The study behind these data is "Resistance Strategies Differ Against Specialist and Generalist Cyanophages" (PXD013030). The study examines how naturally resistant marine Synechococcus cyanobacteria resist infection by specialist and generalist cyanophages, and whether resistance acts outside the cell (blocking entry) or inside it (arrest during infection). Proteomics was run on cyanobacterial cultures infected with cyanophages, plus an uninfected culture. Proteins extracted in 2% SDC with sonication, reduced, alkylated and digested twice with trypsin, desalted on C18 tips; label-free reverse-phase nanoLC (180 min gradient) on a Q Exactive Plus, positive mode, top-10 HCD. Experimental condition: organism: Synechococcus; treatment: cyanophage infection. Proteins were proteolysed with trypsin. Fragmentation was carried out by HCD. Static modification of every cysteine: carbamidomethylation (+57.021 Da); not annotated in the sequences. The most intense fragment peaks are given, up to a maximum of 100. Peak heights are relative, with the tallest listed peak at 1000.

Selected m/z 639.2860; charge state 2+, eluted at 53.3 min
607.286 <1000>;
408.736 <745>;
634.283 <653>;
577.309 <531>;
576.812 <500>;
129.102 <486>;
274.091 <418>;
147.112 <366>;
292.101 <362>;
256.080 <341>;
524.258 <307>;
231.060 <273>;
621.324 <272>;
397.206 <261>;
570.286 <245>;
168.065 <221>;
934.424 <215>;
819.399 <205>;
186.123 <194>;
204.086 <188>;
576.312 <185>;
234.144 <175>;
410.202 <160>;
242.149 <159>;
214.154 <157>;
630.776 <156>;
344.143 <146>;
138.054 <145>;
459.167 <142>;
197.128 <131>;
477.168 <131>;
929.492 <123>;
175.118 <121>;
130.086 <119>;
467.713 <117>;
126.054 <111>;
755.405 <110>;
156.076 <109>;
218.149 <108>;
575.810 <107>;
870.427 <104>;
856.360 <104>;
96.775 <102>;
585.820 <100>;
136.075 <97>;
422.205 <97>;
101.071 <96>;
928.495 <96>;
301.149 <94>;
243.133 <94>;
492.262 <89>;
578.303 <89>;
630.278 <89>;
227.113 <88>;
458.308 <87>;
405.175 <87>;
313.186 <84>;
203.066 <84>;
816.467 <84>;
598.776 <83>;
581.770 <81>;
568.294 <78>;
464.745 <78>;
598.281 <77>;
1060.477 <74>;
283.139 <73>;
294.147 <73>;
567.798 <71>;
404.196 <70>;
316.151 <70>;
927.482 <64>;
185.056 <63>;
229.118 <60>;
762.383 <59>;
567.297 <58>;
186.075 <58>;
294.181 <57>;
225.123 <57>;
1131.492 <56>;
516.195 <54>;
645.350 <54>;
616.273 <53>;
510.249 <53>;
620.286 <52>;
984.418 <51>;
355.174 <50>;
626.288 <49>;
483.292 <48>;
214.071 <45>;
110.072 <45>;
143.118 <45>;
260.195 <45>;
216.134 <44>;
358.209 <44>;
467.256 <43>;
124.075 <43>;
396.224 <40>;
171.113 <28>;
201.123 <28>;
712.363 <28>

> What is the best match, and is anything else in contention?
DDLDGKPDQM(ox)K
Confidence: 0.99

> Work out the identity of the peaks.
prec-CH4SO^2 at 607.286, y5 at 634.283, y1-H2O at 129.102, y1 at 147.112, y9^2 at 524.258, b2 at 231.060, y5-CH4SO at 570.286, y8 at 934.424, y7 at 819.399, y7^2 at 410.202, prec-NH3^2 at 630.776, b3 at 344.143, b4 at 459.167, y1-NH3 at 130.086, y8^2 at 467.713, y7-CH4SO at 755.405, y8-CH4SO at 870.427, b8 at 856.360, y3 at 422.205, Q immonium at 101.071, internal-DGK at 301.149, y9-CH4SO^2 at 492.262, prec-H2O^2 at 630.278, y3-NH3 at 405.175, a2 at 203.066, y10^2 at 581.770, y2 at 294.147, y3-H2O at 404.196, a3 at 316.151, y6 at 762.383, b5 at 516.195, y5-H2O at 616.273, b9 at 984.418, y3-CH4SO at 358.209

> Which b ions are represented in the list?
b2, b3, b4, b5, b8 and b9.

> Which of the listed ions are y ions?
y1, y2, y3, y5, y6, y7, y8, y9 and y10.